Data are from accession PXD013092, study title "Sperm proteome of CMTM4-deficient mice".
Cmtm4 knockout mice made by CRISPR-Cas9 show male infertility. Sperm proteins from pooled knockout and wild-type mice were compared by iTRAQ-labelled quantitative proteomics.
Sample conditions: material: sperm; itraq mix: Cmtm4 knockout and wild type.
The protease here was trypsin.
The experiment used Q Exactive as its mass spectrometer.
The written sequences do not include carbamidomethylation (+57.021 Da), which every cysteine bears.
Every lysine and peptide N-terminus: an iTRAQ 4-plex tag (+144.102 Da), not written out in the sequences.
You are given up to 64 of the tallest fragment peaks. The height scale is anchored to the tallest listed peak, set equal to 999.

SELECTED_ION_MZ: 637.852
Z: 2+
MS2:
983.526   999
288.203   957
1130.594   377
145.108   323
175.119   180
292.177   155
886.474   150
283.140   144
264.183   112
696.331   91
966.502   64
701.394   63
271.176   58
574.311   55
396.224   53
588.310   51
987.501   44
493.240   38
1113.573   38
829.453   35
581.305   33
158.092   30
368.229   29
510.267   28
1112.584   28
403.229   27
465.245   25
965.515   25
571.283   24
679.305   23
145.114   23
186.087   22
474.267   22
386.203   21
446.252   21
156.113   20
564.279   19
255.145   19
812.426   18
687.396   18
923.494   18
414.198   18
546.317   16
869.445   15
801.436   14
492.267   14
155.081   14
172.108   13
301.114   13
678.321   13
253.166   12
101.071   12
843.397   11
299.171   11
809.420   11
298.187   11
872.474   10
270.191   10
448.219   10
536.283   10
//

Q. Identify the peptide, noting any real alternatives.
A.
  FPGQLNADLR: 0.99

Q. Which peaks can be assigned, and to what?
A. 101.071 -> imm. Q, 145.108 -> tag ion, 155.081 -> int. PG, 158.092 -> y1-NH3, 175.119 -> y1, 186.087 -> int. GQ, 264.183 -> a1, 270.191 -> y2-H2O, 271.176 -> y2-NH3, 283.140 -> int. PGQ, 288.203 -> y2, 292.177 -> b1, 299.171 -> int. GQL, 301.114 -> int. NAD, 386.203 -> y3-NH3, 396.224 -> int. PGQL, 403.229 -> y3, 414.198 -> int. LNAD, 446.252 -> b3, 474.267 -> y4, 492.267 -> y9²⁺, 510.267 -> int. PGQLN, 546.317 -> a4, 571.283 -> y5-NH3, 574.311 -> b4, 581.305 -> int. PGQLNA, 588.310 -> y5, 687.396 -> b5, 701.394 -> y6, 801.436 -> b6, 812.426 -> y7-NH3, 829.453 -> y7, 869.445 -> y8-NH3, 872.474 -> b7, 886.474 -> y8, 965.515 -> y9-H2O, 966.502 -> y9-NH3, 983.526 -> y9, 987.501 -> b8